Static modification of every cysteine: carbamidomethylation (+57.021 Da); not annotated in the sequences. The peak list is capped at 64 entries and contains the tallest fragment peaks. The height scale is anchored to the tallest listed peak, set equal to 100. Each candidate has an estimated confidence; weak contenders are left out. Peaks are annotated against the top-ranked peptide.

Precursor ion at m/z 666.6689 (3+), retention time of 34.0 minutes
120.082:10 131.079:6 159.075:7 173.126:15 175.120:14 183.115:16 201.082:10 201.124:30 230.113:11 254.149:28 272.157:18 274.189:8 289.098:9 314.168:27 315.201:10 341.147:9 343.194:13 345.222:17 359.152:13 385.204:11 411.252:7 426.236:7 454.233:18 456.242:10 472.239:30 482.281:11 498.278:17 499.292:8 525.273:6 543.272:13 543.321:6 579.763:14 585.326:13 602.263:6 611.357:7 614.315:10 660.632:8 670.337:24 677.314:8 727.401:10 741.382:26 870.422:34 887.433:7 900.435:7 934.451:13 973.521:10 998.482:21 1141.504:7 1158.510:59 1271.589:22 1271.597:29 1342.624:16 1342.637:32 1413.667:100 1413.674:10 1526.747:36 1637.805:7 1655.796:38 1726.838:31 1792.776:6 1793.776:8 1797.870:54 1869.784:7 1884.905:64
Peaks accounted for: 175.120 [y1] | 274.189 [y2] | 345.222 [y3] | 482.281 [y4] | 670.337 [y6] | 741.382 [y7] | 870.422 [y8] | 998.482 [y9] | 1158.510 [y10] | 579.763 [y10++] | 1271.597 [y11] | 1342.637 [y12] | 1413.674 [y13] | 1526.747 [y14] | 1655.796 [y15] | 1726.838 [y16] | 1797.870 [y17] | 1884.905 [y18] | 201.124 [b2] | 272.157 [b3] | 343.194 [b4] | 472.239 [b5] | 585.326 [b6] | 727.401 [b8] | 1141.504 [y10-NH3] | 1637.805 [y15-H2O] | 934.451 [y18-NH3++] | 183.115 [b2-H2O] | 254.149 [b3-H2O] | 454.233 [b5-H2O] | 173.126 [a2] | 315.201 [a4] | 159.075 [internal-SA] | 230.113 [internal-SAA] | 289.098 [internal-CQ] | 314.168 [internal-AEI] | 359.152 [internal-SAAE] | 385.204 [internal-AAEI]
Rank 1: ISAAEIAAICQEAGMHAVR (99%)
Modified residues: only the fixed ones; Formula: C83H140N26O27S2; Theoretical neutral mass: 1996.9823 Da; Error: +1.3 ppm; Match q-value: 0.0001; Precursor neutral mass: 1996.985 Da; Order not fixed by the main ion series: G14-M15

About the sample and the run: Sample source (organism): Actinidia chinensis. Sample details: material: extracellular vesicles from pollen; treatment: germinated pollen; medium: germination medium (10% sucrose, boric acid, calcium nitrate). Proteins were subjected to digestion with trypsin. Instrument of acquisition: TripleTOF 6600.